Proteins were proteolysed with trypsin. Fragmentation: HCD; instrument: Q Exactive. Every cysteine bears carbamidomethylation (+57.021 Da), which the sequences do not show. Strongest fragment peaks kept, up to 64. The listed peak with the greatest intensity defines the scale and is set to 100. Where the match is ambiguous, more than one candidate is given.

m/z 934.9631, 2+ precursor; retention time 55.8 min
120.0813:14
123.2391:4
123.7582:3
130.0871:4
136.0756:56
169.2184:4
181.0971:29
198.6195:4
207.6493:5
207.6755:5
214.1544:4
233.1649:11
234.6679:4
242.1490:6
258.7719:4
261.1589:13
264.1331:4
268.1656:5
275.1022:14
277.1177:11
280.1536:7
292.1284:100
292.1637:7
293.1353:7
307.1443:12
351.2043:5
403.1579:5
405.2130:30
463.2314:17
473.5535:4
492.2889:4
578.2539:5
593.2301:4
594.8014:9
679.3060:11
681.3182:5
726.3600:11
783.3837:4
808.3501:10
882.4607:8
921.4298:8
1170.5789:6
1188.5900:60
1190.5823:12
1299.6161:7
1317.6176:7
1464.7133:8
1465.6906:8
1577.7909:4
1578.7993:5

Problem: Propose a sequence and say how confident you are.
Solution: YQLFEPGLLETDGVCK
How sure: near certain, 99%

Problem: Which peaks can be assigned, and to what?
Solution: y2 +CK (307.1443), y4 +GV (463.2314), y5 +D (578.2539), y6 +T (679.3060), y7 +E (808.3501), y8 +L (921.4298), y11 +PGL (1188.5900), y11^2+ (594.8014), y12 +E (1317.6176), y13 +F (1464.7133), y14 +L (1577.7909), b2 +YQ (292.1284), b3 +L (405.2130), b5 +FE (681.3182), y1-17 (130.0871), y11-18 (1170.5789), y12-18 (1299.6161), b2-17 (275.1022), a2 (264.1331), int. QL-28 (214.1544), int. LF-28 (233.1649), int. QL (242.1490), int. LF (261.1589), int. PGL (268.1656), int. FE (277.1177), immonium F (120.0813), immonium Y (136.0756), y14 iso1 (1578.7993)

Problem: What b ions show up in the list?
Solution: b2, b3 and b5.

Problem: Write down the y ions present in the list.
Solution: y2, y4, y5, y6, y7, y8, y11, y12, y13 and y14.